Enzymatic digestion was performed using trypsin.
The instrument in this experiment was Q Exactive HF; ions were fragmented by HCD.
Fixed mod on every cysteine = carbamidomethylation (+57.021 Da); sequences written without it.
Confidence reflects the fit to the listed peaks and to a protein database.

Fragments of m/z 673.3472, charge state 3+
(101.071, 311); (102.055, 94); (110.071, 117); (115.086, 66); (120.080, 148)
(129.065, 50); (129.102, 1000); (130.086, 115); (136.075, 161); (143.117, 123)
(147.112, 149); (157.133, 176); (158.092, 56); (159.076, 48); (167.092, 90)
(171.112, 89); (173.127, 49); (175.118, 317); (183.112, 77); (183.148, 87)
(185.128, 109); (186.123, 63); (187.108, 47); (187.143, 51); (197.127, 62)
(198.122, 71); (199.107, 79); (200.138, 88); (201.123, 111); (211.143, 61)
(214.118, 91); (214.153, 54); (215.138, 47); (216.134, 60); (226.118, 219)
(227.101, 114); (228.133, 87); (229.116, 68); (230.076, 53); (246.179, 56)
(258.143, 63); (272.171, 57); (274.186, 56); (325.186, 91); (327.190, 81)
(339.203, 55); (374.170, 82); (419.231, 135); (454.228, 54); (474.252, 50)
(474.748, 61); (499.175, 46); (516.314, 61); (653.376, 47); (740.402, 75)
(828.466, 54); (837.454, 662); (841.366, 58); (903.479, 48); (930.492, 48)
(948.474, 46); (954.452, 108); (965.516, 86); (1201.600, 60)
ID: LPQVEGTGGDVQPSHELVR
Reliability: 0.99
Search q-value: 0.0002; Residues the ladder does not order: L1-P2, V4-D10, E16-L17
Labelled peaks: Imm-Q at 101.07; Imm-E at 102.06; Imm-H at 110.07; y1-NH3+ at 158.09; y1+ at 175.12; a2+ at 183.15; b2+ at 211.14; GGD internal at 230.08; y2+ at 274.19; PQV internal at 325.19; y5++ at 327.19; b3+ at 339.20; y7++ at 419.23; PQVE internal at 454.23; y8-H2O++ at 474.25; y8-NH3++ at 474.75; y4+ at 516.31; y5+ at 653.38; y6+ at 740.40; y7+ at 837.45; b10+ at 954.45; y8+ at 965.52